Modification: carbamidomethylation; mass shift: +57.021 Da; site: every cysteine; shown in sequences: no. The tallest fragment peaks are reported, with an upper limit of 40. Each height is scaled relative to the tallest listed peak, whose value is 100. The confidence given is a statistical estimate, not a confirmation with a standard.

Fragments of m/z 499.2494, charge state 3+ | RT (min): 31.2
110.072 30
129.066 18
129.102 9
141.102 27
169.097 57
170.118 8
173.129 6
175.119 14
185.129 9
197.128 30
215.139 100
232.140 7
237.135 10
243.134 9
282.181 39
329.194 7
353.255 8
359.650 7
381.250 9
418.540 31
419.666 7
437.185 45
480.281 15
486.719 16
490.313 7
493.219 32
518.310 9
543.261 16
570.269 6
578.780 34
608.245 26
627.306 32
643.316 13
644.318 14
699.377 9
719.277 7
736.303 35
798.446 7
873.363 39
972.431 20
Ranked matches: {"EIPAIVHQDGTCR": "confident, 99%"}
Mods: only the fixed ones
Precursor error: +1.0 ppm
Bonds covered: 9 of 12
Protein match: Carbamoyltransferase family protein (MXAN_1288, Q1DCS8)
Organism: Myxococcus xanthus
Stretches of unproven order: E1-I2, G10-C12
Interpreted peaks: H immonium = 110.07; internal PA-CO = 141.10; internal PA = 169.10; y1 = 175.12; internal AI = 185.13; a2 = 215.14; internal VH = 237.14; b2 = 243.13; internal IPA = 282.18; y6-H2O 2+ = 359.65; internal PAIV = 381.25; y11 3+ = 418.54; y7 2+ = 437.19; y8 2+ = 486.72; y4 = 493.22; internal PAIVH = 518.31; y9 2+ = 543.26; y10-NH3 2+ = 570.27; y10 2+ = 578.78; y5 = 608.25; y11 2+ = 627.31; y6-NH3 = 719.28; y6 = 736.30; y7 = 873.36; y8 = 972.43

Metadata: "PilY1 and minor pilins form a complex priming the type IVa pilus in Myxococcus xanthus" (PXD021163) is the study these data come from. This sample is of Myxococcus xanthus DK 1622 origin. Experimental condition: strain: DK1622 derivative. The sample was digested using trypsin. The data come from Q Exactive.